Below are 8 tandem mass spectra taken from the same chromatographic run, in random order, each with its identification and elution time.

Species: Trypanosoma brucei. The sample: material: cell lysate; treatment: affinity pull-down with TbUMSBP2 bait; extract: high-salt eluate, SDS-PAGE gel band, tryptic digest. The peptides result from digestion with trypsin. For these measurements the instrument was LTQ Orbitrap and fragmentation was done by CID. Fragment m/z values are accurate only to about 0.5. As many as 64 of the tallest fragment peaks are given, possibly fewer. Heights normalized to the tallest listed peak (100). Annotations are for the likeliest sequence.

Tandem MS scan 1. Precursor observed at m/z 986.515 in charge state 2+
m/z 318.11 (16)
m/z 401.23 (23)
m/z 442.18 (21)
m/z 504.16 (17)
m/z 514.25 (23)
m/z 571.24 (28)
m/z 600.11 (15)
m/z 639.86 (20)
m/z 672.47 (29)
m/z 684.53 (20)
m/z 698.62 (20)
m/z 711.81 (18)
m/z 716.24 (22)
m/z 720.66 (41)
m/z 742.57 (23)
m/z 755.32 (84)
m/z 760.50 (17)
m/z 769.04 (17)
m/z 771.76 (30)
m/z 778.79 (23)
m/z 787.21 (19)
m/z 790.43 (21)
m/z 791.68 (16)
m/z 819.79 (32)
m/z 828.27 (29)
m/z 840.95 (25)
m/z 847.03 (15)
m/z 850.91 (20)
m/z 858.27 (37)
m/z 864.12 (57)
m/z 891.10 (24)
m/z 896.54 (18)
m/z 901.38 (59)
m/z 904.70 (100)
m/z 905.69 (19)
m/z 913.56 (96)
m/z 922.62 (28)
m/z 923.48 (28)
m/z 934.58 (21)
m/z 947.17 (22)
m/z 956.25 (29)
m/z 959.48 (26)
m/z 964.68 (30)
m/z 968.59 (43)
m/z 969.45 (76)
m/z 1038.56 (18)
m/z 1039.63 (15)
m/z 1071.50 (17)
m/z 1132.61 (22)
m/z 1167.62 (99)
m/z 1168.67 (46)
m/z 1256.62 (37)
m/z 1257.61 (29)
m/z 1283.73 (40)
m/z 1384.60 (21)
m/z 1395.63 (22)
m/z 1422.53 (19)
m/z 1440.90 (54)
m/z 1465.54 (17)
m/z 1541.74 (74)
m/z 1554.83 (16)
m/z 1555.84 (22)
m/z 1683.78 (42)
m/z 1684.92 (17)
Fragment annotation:
| m/z | ion |
|---|---|
| 901.38 | y(9) |
| 1038.56 | y(10) +H |
| 1167.62 | y(11) +E |
| 720.66 | y(14) 2+ +GTD |
| 1541.74 | y(15) +T |
| 771.76 | y(15) 2+ |
| 318.11 | b(3) +VFA |
| 934.58 | b(9) |
| 1071.50 | b(10) +H |
| 1256.62 | b(12) +GQ |
| 1384.60 | b(13) +K |
| 742.57 | b(14) 2+ +V |
| 1554.83 | b(15) +A |
| 1683.78 | b(16) +E |
| 913.56 | b(18) 2+ +AA |
| 401.23 | y(4)-NH3 |
| 711.81 | y(14)-H2O 2+ |
| 514.25 | b(5)-H2O |
| 672.47 | b(7)-H2O |
| 571.24 | b(6)-H2O or y(6)-NH3 |
| 1168.67 | y(11) 13C |
| 1257.61 | b(12) 13C |
| 1684.92 | b(16) 13C |
ID: VFALTGTDEHGQKVAEAAK
P(correct): 0.99
Elution time: 23.6 minutes

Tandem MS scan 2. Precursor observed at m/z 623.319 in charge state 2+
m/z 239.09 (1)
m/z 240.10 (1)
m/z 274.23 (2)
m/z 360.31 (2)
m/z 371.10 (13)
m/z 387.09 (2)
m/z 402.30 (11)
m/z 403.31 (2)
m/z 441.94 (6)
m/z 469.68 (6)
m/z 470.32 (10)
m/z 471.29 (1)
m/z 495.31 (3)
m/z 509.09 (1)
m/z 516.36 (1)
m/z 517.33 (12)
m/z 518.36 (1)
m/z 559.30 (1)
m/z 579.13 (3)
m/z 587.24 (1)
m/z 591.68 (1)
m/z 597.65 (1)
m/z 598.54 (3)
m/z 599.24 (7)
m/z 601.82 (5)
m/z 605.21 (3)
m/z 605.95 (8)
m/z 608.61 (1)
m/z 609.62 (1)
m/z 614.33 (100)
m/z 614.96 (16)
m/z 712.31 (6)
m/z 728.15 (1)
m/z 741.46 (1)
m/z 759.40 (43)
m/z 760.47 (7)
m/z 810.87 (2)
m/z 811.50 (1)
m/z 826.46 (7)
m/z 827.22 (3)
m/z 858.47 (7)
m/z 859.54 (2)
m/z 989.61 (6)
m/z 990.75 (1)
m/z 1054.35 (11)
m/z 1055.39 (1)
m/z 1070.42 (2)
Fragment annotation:
| m/z | ion |
|---|---|
| 274.23 | y(2) +VR |
| 402.30 | y(3) +Q |
| 517.33 | y(4) +D |
| 759.40 | y(6) +EL |
| 858.47 | y(7) +V |
| 989.61 | y(8) +M |
| 495.31 | y(8) 2+ |
| 371.10 | b(3)-NH3 |
| 470.32 | b(4)-NH3 |
| 599.24 | b(5)-NH3 |
| 712.31 | b(6)-NH3 |
| 826.46 | b(7)-H2O |
| 614.33 | parent-H2O 2+ |
| 403.31 | y(3) 13C |
| 471.29 | b(4)-NH3 13C |
| 518.36 | y(4) 13C |
| 760.47 | y(6) 13C |
| 859.54 | y(7) 13C |
| 990.75 | y(8) 13C |
ID: QQMVELDQVR
P(correct): 0.99
Elution time: 26.0 minutes

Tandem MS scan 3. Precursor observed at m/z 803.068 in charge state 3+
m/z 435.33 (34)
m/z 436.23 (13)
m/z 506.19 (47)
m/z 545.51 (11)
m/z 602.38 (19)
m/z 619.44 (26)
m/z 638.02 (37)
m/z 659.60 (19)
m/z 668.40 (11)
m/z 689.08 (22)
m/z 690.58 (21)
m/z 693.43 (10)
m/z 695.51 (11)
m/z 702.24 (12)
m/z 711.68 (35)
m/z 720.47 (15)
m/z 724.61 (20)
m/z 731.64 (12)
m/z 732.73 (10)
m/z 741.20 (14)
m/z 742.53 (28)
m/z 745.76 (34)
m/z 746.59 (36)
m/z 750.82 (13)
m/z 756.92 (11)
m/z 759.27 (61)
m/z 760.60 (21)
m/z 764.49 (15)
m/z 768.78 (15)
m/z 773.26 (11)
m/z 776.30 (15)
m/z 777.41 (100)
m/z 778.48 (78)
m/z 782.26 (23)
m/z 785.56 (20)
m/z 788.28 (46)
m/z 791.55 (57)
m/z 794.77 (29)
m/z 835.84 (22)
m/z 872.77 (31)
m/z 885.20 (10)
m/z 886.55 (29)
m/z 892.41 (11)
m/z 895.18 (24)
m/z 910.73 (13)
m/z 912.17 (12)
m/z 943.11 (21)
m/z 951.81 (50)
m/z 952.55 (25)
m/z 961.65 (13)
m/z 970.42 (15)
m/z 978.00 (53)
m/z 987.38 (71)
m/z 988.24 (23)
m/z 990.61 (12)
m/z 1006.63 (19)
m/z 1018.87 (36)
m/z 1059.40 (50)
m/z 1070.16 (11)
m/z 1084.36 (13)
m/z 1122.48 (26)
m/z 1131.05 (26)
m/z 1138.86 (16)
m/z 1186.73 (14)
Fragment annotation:
| m/z | ion |
|---|---|
| 435.33 | y(5) |
| 506.19 | y(6) +A |
| 619.44 | y(7) +I |
| 720.47 | y(8) +T |
| 777.41 | y(9) +G |
| 659.60 | y(14) 2+ |
| 788.28 | y(16) 2+ +EE |
| 961.65 | b(9) |
| 638.02 | b(12) 2+ +ELA |
| 759.27 | b(14) 2+ +EN |
| 895.18 | b(17) 2+ +LGT |
| 951.81 | b(18) 2+ +I |
| 987.38 | b(19) 2+ +A |
| 1059.40 | b(21) 2+ +GS |
| 1131.05 | b(23) 2+ +GS |
| 602.38 | b(11) 2+ or y(7)-NH3 |
| 436.23 | y(5) 13C |
ID: DTGIGMTREELAENLGTIAGSGSK
P(correct): 0.99
Elution time: 35.1 minutes

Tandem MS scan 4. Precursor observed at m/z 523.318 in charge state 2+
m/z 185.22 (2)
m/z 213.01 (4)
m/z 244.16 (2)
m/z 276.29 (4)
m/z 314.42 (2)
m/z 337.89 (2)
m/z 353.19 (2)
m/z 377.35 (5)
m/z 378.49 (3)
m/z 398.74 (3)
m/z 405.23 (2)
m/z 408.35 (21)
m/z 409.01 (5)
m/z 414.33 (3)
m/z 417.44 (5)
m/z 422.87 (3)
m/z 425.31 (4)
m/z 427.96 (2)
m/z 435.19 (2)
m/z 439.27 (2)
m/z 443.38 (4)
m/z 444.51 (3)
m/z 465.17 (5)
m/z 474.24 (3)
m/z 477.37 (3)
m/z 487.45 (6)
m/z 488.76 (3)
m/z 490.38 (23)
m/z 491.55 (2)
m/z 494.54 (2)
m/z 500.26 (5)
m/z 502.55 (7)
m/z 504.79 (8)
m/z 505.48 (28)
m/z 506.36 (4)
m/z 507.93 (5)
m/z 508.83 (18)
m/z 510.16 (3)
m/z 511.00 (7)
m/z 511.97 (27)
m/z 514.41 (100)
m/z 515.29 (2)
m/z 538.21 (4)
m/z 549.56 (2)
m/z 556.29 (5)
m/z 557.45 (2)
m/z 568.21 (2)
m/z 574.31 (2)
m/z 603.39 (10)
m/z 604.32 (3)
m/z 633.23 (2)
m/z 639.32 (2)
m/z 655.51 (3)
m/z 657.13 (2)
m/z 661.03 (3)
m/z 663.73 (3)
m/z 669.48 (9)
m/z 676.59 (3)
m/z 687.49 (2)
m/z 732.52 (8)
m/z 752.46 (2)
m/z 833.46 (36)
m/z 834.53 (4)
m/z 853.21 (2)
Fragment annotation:
| m/z | ion |
|---|---|
| 276.29 | y(2) +TR |
| 377.35 | y(3) +T |
| 490.38 | y(4) +I |
| 603.39 | y(5) +I |
| 732.52 | y(6) +E |
| 833.46 | y(7) +T |
| 443.38 | b(4) |
| 556.29 | b(5) +I |
| 669.48 | b(6) +I |
| 408.35 | y(7)-H2O 2+ |
| 425.31 | b(4)-H2O |
| 752.46 | b(7)-H2O |
| 185.22 | a(2) |
| 514.41 | parent-H2O 2+ |
| 491.55 | y(4) 13C |
| 557.45 | b(5) 13C |
| 604.32 | y(5) 13C |
| 834.53 | y(7) 13C |
ID: VLTEIITTR
P(correct): 0.99
Elution time: 27.9 minutes

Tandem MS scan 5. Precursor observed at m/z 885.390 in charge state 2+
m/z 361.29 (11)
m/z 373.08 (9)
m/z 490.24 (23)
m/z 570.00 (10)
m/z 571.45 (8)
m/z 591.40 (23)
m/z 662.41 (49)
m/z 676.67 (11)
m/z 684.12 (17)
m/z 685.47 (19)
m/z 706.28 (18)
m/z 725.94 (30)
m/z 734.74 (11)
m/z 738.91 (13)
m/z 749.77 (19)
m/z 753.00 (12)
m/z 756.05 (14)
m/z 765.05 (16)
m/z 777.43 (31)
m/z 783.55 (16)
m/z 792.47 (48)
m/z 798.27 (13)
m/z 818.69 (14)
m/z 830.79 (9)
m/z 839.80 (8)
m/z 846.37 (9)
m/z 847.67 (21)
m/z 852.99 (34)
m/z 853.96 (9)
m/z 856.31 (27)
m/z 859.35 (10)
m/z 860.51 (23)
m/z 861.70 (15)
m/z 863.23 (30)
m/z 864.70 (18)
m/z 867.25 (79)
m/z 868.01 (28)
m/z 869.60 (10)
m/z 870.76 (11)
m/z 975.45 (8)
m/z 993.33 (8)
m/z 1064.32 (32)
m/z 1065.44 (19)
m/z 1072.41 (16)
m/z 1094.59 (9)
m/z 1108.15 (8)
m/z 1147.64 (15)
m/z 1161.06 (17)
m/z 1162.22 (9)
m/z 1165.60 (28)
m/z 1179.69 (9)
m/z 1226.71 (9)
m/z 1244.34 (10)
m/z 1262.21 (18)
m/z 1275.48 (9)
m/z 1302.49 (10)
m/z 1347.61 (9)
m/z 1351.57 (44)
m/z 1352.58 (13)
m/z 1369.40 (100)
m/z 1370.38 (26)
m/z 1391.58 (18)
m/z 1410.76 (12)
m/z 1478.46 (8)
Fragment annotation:
| m/z | ion |
|---|---|
| 361.29 | y(3) +GER |
| 490.24 | y(4) +E |
| 591.40 | y(5) +T |
| 662.41 | y(6) +A |
| 777.43 | y(7) +D |
| 1064.32 | y(9) +WT |
| 1165.60 | y(10) +T |
| 1369.40 | y(12) +GM(ox) |
| 685.47 | y(12) 2+ |
| 792.47 | y(14) 2+ +DV |
| 706.28 | b(7) |
| 993.33 | b(9) +WT |
| 1179.69 | b(11) +DA |
| 860.51 | y(8)-H2O |
| 1147.64 | y(10)-H2O |
| 975.45 | b(9)-H2O |
| 1391.58 | b(13)-H2O |
| 861.70 | y(8)-H2O 13C |
| 1065.44 | y(9) 13C |
| 1370.38 | y(12) 13C |
ID: SVDVGM(ox)TWTDATEGER
P(correct): 0.99
Elution time: 28.1 minutes

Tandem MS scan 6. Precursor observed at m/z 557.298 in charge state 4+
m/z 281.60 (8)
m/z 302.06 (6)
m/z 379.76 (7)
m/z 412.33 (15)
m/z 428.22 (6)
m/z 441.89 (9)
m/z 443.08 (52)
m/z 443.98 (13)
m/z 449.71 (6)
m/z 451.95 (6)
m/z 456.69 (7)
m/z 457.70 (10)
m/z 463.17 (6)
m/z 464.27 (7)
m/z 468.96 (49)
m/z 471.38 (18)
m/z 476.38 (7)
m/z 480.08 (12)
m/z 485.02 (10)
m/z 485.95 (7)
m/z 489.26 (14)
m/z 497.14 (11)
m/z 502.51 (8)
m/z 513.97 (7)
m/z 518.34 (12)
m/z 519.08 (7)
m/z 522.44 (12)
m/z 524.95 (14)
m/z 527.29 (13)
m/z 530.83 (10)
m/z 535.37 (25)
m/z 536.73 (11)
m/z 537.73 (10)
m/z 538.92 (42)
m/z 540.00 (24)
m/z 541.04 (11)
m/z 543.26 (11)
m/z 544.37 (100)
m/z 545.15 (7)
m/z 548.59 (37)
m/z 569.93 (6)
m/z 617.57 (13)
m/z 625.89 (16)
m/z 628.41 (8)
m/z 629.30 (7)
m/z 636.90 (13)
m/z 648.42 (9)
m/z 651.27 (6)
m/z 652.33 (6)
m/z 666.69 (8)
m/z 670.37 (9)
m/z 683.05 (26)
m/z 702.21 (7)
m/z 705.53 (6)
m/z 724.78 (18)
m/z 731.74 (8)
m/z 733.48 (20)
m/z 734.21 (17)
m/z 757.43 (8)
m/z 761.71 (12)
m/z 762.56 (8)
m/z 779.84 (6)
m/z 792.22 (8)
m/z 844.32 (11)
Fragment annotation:
| m/z | ion |
|---|---|
| 522.44 | y(4) |
| 651.27 | y(5) +E |
| 468.96 | y(8) 2+ +LGD |
| 518.34 | y(9) 2+ +V |
| 625.89 | y(11) 2+ +QS |
| 683.05 | y(12) 2+ +N |
| 648.42 | b(5) |
| 543.26 | b(4)-H2O |
| 733.48 | y(13) 2+ or a(6) |
ID: IRYQSLTNQSVLGDEPHLR
P(correct): 0.99
Elution time: 29.1 minutes

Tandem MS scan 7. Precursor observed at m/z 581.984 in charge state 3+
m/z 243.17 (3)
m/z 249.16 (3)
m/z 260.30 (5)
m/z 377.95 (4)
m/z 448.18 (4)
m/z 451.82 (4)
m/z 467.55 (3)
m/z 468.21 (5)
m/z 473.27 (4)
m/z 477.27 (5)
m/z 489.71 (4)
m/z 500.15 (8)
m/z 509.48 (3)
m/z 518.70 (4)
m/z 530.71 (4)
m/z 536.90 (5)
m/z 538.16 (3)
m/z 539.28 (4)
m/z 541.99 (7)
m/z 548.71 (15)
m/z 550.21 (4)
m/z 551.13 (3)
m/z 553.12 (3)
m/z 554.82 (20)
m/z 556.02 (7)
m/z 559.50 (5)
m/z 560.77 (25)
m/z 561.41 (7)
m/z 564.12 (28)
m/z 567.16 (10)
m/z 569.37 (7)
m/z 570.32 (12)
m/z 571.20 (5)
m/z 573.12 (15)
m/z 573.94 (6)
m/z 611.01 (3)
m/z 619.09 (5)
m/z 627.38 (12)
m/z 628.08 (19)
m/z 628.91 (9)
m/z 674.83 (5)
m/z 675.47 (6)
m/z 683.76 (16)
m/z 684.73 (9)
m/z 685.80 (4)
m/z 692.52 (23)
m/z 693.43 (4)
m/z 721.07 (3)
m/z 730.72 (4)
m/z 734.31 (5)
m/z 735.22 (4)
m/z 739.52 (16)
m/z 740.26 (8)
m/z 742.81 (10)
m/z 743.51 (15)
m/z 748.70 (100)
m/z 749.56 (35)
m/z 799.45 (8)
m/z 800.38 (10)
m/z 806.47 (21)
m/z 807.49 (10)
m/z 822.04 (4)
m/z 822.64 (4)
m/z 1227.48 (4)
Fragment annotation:
| m/z | ion |
|---|---|
| 260.30 | y(2) +LK |
| 800.38 | y(7) |
| 570.32 | y(10) 2+ +TTH |
| 627.38 | y(11) 2+ +N |
| 683.76 | y(12) 2+ +I |
| 748.70 | y(13) 2+ +E |
| 822.04 | y(14) 2+ +M(ox) |
| 548.71 | y(14) 3+ |
| 249.16 | b(2) +TM(ox) |
| 1227.48 | b(11) |
| 742.81 | b(13) 2+ +KE |
| 799.45 | b(14) 2+ +L |
| 243.17 | y(2)-NH3 |
| 739.52 | y(13)-H2O 2+ |
ID: TM(ox)EINTTHAIVKELK
P(correct): 0.99
Elution time: 24.2 minutes

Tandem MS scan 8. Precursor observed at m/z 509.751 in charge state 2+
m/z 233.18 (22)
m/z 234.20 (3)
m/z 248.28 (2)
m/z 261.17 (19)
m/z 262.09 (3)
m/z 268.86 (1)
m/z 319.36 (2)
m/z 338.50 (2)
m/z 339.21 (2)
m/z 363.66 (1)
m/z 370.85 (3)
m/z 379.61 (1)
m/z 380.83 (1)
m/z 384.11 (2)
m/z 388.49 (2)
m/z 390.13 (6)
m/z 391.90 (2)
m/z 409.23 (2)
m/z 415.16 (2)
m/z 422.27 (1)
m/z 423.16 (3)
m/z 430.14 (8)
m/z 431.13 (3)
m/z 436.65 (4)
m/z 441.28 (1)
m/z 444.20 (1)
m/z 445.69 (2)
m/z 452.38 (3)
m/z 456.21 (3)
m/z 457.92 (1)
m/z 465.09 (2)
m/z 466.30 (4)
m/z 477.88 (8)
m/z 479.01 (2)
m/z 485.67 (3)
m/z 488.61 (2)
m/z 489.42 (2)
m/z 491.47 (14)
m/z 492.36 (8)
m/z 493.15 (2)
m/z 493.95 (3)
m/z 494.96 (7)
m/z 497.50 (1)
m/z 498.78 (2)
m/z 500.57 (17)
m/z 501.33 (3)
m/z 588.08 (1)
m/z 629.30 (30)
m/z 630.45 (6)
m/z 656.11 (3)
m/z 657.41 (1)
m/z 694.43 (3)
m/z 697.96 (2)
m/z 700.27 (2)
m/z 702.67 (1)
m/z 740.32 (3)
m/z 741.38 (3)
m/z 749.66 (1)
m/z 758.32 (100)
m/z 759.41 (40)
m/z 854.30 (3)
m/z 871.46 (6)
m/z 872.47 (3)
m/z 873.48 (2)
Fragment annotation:
| m/z | ion |
|---|---|
| 466.30 | y(4) |
| 629.30 | y(5) +Y |
| 758.32 | y(6) +E |
| 871.46 | y(7) +L |
| 261.17 | b(2) +FL |
| 390.13 | b(3) +E |
| 740.32 | y(6)-H2O |
| 233.18 | a(2) |
| 500.57 | parent-H2O 2+ |
| 630.45 | y(5) 13C |
| 759.41 | y(6) 13C |
ID: FLEYM(ox)ATK
P(correct): 0.99
Elution time: 23.6 minutes